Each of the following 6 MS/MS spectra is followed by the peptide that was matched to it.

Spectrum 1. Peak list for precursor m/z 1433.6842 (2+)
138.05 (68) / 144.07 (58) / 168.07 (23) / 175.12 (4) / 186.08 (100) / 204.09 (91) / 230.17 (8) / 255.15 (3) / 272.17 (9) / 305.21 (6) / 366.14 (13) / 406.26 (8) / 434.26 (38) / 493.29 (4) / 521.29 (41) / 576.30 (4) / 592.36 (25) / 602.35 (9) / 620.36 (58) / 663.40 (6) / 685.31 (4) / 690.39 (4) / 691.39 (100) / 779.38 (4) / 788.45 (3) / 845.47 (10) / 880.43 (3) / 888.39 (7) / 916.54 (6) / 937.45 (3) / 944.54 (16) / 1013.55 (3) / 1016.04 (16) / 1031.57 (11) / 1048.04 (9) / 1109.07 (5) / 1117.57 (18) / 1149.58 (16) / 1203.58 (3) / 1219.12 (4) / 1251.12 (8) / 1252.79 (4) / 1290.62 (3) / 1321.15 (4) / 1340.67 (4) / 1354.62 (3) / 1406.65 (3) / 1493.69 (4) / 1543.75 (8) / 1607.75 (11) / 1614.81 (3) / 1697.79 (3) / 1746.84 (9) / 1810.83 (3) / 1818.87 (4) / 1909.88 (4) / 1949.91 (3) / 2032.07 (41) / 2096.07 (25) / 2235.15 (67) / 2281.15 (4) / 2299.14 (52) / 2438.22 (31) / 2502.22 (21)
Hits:
* [TMTpro]-ESVAPGVSPTSASM[Oxidation]TTPR + O-linked sugar of composition HexNAc3Hex1 (+771.291 Da) (site open) (0.90)
Ion assignments:
138.05 (68) <ox HexNAc fragment> / 144.07 (58) <ox HexNAc fragment> / 168.07 (23) <ox HexNAc-2H2O> / 175.12 (4) <y1> / 186.08 (100) <ox HexNAc-H2O> / 204.09 (91) <ox HexNAc> / 230.17 (8) <?> / 255.15 (3) <y2-NH3> / 272.17 (9) <y2> / 305.21 (6) <intact tag> / 366.14 (13) <ox HexHexNAc> / 406.26 (8) <a1> / 434.26 (38) <b1> / 493.29 (4) <a2> / 521.29 (41) <b2> / 576.30 (4) <?> / 592.36 (25) <a3> / 602.35 (9) <b3-H2O> / 620.36 (58) <b3> / 663.40 (6) <a4> / 685.31 (4) <?> / 690.39 (4) <?> / 691.39 (100) <b4> / 779.38 (4) <y7> / 788.45 (3) <b5> / 845.47 (10) <b6> / 880.43 (3) <?> / 888.39 (7) <?> / 916.54 (6) <a7> / 937.45 (3) <?> / 944.54 (16) <b7> / 1013.55 (3) <b8-H2O> / 1016.04 (16) <?> / 1031.57 (11) <b8> / 1048.04 (9) <Y0++> / 1109.07 (5) <?> / 1117.57 (18) <?> / 1149.58 (16) <Y1++> / 1203.58 (3) <?> / 1219.12 (4) <?> / 1251.12 (8) <?> / 1252.79 (4) <?> / 1290.62 (3) <?> / 1321.15 (4) <?> / 1340.67 (4) <y14-CH4SO> / 1354.62 (3) <?> / 1406.65 (3) <?> / 1493.69 (4) <?> / 1543.75 (8) <?> / 1607.75 (11) <?> / 1614.81 (3) <?> / 1697.79 (3) <?> / 1746.84 (9) <?> / 1810.83 (3) <?> / 1818.87 (4) <?> / 1909.88 (4) <?> / 1949.91 (3) <?> / 2032.07 (41) <?> / 2096.07 (25) <?> / 2235.15 (67) <?> / 2281.15 (4) <?> / 2299.14 (52) <?> / 2438.22 (31) <?> / 2502.22 (21) <?>

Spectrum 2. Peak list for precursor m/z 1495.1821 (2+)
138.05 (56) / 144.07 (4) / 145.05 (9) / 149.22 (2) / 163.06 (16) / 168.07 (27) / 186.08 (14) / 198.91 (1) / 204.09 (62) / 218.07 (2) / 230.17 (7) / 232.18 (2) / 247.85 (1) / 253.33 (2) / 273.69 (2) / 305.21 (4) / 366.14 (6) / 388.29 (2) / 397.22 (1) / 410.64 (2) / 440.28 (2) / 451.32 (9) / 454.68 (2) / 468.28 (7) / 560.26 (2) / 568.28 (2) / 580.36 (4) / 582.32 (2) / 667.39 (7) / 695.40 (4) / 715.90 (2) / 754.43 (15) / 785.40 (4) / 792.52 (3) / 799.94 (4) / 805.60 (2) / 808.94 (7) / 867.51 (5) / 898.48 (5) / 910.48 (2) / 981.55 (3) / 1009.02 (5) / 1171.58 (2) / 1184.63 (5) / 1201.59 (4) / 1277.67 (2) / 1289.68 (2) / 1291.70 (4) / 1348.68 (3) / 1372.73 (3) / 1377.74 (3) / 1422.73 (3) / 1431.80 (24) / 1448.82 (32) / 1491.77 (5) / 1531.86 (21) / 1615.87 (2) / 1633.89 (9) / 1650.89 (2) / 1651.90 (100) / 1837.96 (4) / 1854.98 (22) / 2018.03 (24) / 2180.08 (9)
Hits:
* [TMTpro]-YN[Glycan:HexNAc2Hex7]ISSEK[TMTpro] (0.90)
Ion assignments:
138.05 (56) <ox HexNAc fragment> / 144.07 (4) <ox HexNAc fragment> / 145.05 (9) <?> / 149.22 (2) <?> / 163.06 (16) <?> / 168.07 (27) <ox HexNAc-2H2O> / 186.08 (14) <ox HexNAc-H2O> / 198.91 (1) <?> / 204.09 (62) <ox HexNAc> / 218.07 (2) <?> / 230.17 (7) <?> / 232.18 (2) <?> / 247.85 (1) <?> / 253.33 (2) <?> / 273.69 (2) <?> / 305.21 (4) <intact tag> / 366.14 (6) <ox HexHexNAc> / 388.29 (2) <?> / 397.22 (1) <?> / 410.64 (2) <?> / 440.28 (2) <a1> / 451.32 (9) <y1> / 454.68 (2) <?> / 468.28 (7) <b1> / 560.26 (2) <?> / 568.28 (2) <?> / 580.36 (4) <y2> / 582.32 (2) <b2> / 667.39 (7) <y3> / 695.40 (4) <b3> / 715.90 (2) <?> / 754.43 (15) <y4> / 785.40 (4) <?> / 792.52 (3) <?> / 799.94 (4) <?> / 805.60 (2) <?> / 808.94 (7) <?> / 867.51 (5) <y5> / 898.48 (5) <?> / 910.48 (2) <?> / 981.55 (3) <y6> / 1009.02 (5) <Y3++> / 1171.58 (2) <?> / 1184.63 (5) <?> / 1201.59 (4) <?> / 1277.67 (2) <?> / 1289.68 (2) <?> / 1291.70 (4) <?> / 1348.68 (3) <?> / 1372.73 (3) <?> / 1377.74 (3) <?> / 1422.73 (3) <?> / 1431.80 (24) <?> / 1448.82 (32) <Y0> / 1491.77 (5) <?> / 1531.86 (21) <?> / 1615.87 (2) <?> / 1633.89 (9) <?> / 1650.89 (2) <?> / 1651.90 (100) <Y1> / 1837.96 (4) <?> / 1854.98 (22) <Y2> / 2018.03 (24) <?> / 2180.08 (9) <?>

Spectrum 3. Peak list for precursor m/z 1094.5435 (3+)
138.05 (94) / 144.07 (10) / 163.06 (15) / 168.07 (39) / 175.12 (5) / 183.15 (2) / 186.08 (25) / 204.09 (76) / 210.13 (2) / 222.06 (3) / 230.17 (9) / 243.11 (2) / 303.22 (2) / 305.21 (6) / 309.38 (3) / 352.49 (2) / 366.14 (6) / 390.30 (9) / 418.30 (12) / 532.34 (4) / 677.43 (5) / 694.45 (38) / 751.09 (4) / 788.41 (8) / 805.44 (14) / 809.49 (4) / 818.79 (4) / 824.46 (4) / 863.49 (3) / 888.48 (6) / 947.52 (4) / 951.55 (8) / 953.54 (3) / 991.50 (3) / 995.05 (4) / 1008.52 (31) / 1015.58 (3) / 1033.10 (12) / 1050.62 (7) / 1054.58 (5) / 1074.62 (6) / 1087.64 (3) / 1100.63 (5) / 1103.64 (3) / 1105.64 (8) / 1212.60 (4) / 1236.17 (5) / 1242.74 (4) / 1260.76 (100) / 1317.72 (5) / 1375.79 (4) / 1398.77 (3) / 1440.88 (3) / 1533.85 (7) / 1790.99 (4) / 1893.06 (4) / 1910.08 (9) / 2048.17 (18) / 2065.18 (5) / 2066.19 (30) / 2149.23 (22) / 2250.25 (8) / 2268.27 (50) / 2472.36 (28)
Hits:
* [TMTpro]-LN[Glycan:HexNAc2Hex5]GTDPIVAADSK[TMTpro]R (0.90)
Ion assignments:
138.05 (94) <ox HexNAc fragment> / 144.07 (10) <ox HexNAc fragment> / 163.06 (15) <?> / 168.07 (39) <ox HexNAc-2H2O> / 175.12 (5) <y1> / 183.15 (2) <?> / 186.08 (25) <ox HexNAc-H2O> / 204.09 (76) <ox HexNAc> / 210.13 (2) <?> / 222.06 (3) <?> / 230.17 (9) <?> / 243.11 (2) <?> / 303.22 (2) <?> / 305.21 (6) <intact tag> / 309.38 (3) <?> / 352.49 (2) <?> / 366.14 (6) <ox HexHexNAc> / 390.30 (9) <a1> / 418.30 (12) <b1> / 532.34 (4) <b2> / 677.43 (5) <y3-NH3> / 694.45 (38) <y3> / 751.09 (4) <?> / 788.41 (8) <b5-NH3> / 805.44 (14) <b5> / 809.49 (4) <y4> / 818.79 (4) <?> / 824.46 (4) <y13++> / 863.49 (3) <y5-NH3> / 888.48 (6) <?> / 947.52 (4) <?> / 951.55 (8) <y6> / 953.54 (3) <?> / 991.50 (3) <?> / 995.05 (4) <?> / 1008.52 (31) <?> / 1015.58 (3) <b7> / 1033.10 (12) <Y0++> / 1050.62 (7) <y7> / 1054.58 (5) <?> / 1074.62 (6) <?> / 1087.64 (3) <?> / 1100.63 (5) <?> / 1103.64 (3) <?> / 1105.64 (8) <?> / 1212.60 (4) <?> / 1236.17 (5) <Y2++> / 1242.74 (4) <y9-H2O> / 1260.76 (100) <y9> / 1317.72 (5) <?> / 1375.79 (4) <y10> / 1398.77 (3) <?> / 1440.88 (3) <?> / 1533.85 (7) <y12> / 1790.99 (4) <?> / 1893.06 (4) <?> / 1910.08 (9) <?> / 2048.17 (18) <?> / 2065.18 (5) <Y0> / 2066.19 (30) <?> / 2149.23 (22) <?> / 2250.25 (8) <?> / 2268.27 (50) <Y1> / 2472.36 (28) <?>

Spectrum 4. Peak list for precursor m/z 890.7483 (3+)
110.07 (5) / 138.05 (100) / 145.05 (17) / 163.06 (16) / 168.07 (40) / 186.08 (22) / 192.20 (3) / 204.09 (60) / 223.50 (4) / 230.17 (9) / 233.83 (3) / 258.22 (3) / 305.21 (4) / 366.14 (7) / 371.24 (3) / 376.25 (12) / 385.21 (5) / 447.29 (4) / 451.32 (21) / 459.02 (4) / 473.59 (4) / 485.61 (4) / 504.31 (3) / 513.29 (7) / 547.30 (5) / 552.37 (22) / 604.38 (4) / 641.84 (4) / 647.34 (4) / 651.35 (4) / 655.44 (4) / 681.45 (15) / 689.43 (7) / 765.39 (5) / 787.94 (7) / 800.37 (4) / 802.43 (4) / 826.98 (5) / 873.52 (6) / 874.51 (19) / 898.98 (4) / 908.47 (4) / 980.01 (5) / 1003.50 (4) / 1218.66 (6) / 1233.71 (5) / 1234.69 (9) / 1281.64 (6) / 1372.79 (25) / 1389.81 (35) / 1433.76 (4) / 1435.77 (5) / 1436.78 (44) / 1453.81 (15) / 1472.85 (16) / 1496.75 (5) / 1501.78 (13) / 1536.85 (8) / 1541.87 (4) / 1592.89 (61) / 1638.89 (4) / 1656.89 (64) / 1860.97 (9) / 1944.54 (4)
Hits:
* [TMTpro]-AAGM[Oxidation]N[Glycan:HexNAc2Hex5]HTK[TMTpro] (0.90)
Ion assignments:
110.07 (5) <immonium H> / 138.05 (100) <ox HexNAc fragment> / 145.05 (17) <?> / 163.06 (16) <?> / 168.07 (40) <ox HexNAc-2H2O> / 186.08 (22) <ox HexNAc-H2O> / 192.20 (3) <?> / 204.09 (60) <ox HexNAc> / 223.50 (4) <?> / 230.17 (9) <?> / 233.83 (3) <?> / 258.22 (3) <?> / 305.21 (4) <intact tag> / 366.14 (7) <ox HexHexNAc> / 371.24 (3) <?> / 376.25 (12) <b1> / 385.21 (5) <?> / 447.29 (4) <b2> / 451.32 (21) <y1> / 459.02 (4) <?> / 473.59 (4) <?> / 485.61 (4) <?> / 504.31 (3) <b3> / 513.29 (7) <?> / 547.30 (5) <?> / 552.37 (22) <y2> / 604.38 (4) <?> / 641.84 (4) <?> / 647.34 (4) <?> / 651.35 (4) <b4> / 655.44 (4) <?> / 681.45 (15) <?> / 689.43 (7) <y3> / 765.39 (5) <b5> / 787.94 (7) <?> / 800.37 (4) <?> / 802.43 (4) <?> / 826.98 (5) <?> / 873.52 (6) <?> / 874.51 (19) <?> / 898.98 (4) <?> / 908.47 (4) <?> / 980.01 (5) <?> / 1003.50 (4) <b7> / 1218.66 (6) <?> / 1233.71 (5) <?> / 1234.69 (9) <?> / 1281.64 (6) <?> / 1372.79 (25) <?> / 1389.81 (35) <?> / 1433.76 (4) <?> / 1435.77 (5) <?> / 1436.78 (44) <?> / 1453.81 (15) <Y0> / 1472.85 (16) <?> / 1496.75 (5) <?> / 1501.78 (13) <?> / 1536.85 (8) <?> / 1541.87 (4) <?> / 1592.89 (61) <?> / 1638.89 (4) <?> / 1656.89 (64) <Y1> / 1860.97 (9) <?> / 1944.54 (4) <?>

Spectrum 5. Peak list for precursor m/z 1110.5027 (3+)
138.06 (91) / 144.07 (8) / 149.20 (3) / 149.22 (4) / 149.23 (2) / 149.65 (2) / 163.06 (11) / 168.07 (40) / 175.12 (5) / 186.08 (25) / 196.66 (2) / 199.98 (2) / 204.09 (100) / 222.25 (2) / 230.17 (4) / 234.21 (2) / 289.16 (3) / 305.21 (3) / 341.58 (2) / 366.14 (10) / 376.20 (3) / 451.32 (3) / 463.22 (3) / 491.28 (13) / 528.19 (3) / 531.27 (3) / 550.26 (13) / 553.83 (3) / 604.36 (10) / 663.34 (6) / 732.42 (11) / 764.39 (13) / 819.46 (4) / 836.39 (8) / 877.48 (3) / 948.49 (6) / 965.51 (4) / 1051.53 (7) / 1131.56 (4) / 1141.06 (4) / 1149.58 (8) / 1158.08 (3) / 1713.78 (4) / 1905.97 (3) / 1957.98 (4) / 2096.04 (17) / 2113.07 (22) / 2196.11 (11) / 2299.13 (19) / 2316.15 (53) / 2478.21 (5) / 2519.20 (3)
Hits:
* [TMTpro]-GELQSEN[Glycan:HexNAc2Hex5]SSLTLSSSNR (0.90)
Ion assignments:
138.06 (91) <ox HexNAc fragment> / 144.07 (8) <ox HexNAc fragment> / 149.20 (3) <?> / 149.22 (4) <?> / 149.23 (2) <?> / 149.65 (2) <?> / 163.06 (11) <?> / 168.07 (40) <ox HexNAc-2H2O> / 175.12 (5) <y1> / 186.08 (25) <ox HexNAc-H2O> / 196.66 (2) <?> / 199.98 (2) <?> / 204.09 (100) <ox HexNAc> / 222.25 (2) <?> / 230.17 (4) <?> / 234.21 (2) <?> / 289.16 (3) <y2> / 305.21 (3) <intact tag> / 341.58 (2) <?> / 366.14 (10) <ox HexHexNAc> / 376.20 (3) <y3> / 451.32 (3) <?> / 463.22 (3) <y4> / 491.28 (13) <b2> / 528.19 (3) <ox Hex2HexNAc> / 531.27 (3) <?> / 550.26 (13) <y5> / 553.83 (3) <?> / 604.36 (10) <b3> / 663.34 (6) <y6> / 732.42 (11) <b4> / 764.39 (13) <y7> / 819.46 (4) <b5> / 836.39 (8) <?> / 877.48 (3) <y8> / 948.49 (6) <b6> / 965.51 (4) <?> / 1051.53 (7) <y10> / 1131.56 (4) <b8-H2O> / 1141.06 (4) <?> / 1149.58 (8) <b8> / 1158.08 (3) <?> / 1713.78 (4) <?> / 1905.97 (3) <?> / 1957.98 (4) <?> / 2096.04 (17) <?> / 2113.07 (22) <Y0> / 2196.11 (11) <?> / 2299.13 (19) <?> / 2316.15 (53) <Y1> / 2478.21 (5) <?> / 2519.20 (3) <?>

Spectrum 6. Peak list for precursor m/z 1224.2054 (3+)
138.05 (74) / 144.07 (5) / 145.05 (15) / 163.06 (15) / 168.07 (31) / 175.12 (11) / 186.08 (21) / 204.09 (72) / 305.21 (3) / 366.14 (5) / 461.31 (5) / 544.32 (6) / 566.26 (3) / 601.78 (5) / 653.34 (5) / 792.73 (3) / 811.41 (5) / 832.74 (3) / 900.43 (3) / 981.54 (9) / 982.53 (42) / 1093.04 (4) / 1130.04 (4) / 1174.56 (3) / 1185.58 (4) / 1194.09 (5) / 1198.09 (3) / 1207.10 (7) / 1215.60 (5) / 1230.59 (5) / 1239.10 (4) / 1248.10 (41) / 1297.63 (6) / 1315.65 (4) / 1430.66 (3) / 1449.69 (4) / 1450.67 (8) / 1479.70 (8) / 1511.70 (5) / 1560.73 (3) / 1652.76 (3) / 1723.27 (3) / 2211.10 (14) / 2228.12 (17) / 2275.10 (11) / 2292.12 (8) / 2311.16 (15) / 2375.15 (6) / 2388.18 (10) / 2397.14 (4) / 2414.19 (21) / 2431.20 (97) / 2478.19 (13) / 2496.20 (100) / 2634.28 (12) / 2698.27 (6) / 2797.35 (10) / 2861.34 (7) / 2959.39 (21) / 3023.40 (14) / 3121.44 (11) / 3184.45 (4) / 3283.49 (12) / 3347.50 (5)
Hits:
* [+304.2071]-RGTFTDC[+45.9877]ALAN[+1378.4757]M[+15.9949]TQQIR (0.90)
Ion assignments:
138.05 (74) <ox HexNAc fragment> / 144.07 (5) <ox HexNAc fragment> / 145.05 (15) <?> / 163.06 (15) <?> / 168.07 (31) <ox HexNAc-2H2O> / 175.12 (11) <y1> / 186.08 (21) <ox HexNAc-H2O> / 204.09 (72) <ox HexNAc> / 305.21 (3) <intact tag> / 366.14 (5) <ox HexHexNAc> / 461.31 (5) <b1> / 544.32 (6) <y4> / 566.26 (3) <b7++> / 601.78 (5) <b8++> / 653.34 (5) <?> / 792.73 (3) <?> / 811.41 (5) <?> / 832.74 (3) <?> / 900.43 (3) <?> / 981.54 (9) <?> / 982.53 (42) <b6> / 1093.04 (4) <?> / 1130.04 (4) <?> / 1174.56 (3) <?> / 1185.58 (4) <?> / 1194.09 (5) <?> / 1198.09 (3) <?> / 1207.10 (7) <?> / 1215.60 (5) <?> / 1230.59 (5) <?> / 1239.10 (4) <?> / 1248.10 (41) <Y1++> / 1297.63 (6) <b9-H2O> / 1315.65 (4) <b9> / 1430.66 (3) <Y3++> / 1449.69 (4) <?> / 1450.67 (8) <?> / 1479.70 (8) <?> / 1511.70 (5) <Y4++> / 1560.73 (3) <?> / 1652.76 (3) <?> / 1723.27 (3) <?> / 2211.10 (14) <?> / 2228.12 (17) <?> / 2275.10 (11) <?> / 2292.12 (8) <Y0> / 2311.16 (15) <?> / 2375.15 (6) <?> / 2388.18 (10) <?> / 2397.14 (4) <?> / 2414.19 (21) <?> / 2431.20 (97) <?> / 2478.19 (13) <?> / 2496.20 (100) <?> / 2634.28 (12) <?> / 2698.27 (6) <Y2> / 2797.35 (10) <?> / 2861.34 (7) <?> / 2959.39 (21) <?> / 3023.40 (14) <?> / 3121.44 (11) <?> / 3184.45 (4) <Y5> / 3283.49 (12) <?> / 3347.50 (5) <?>

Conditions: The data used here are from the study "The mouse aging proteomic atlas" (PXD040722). Organism of origin: Mus musculus. Tissue pulverised in liquid nitrogen; whole-tissue lysate in Laemmli buffer or low-soluble fraction after SDS/water washes; S-Trap trypsin digestion, TMT16plex labelling, high-pH RP fractionation; nano-LC C18 on Orbitrap Fusion Lumos, positive DDA. For digestion, trypsin was used. Data were collected on Orbitrap Fusion Lumos.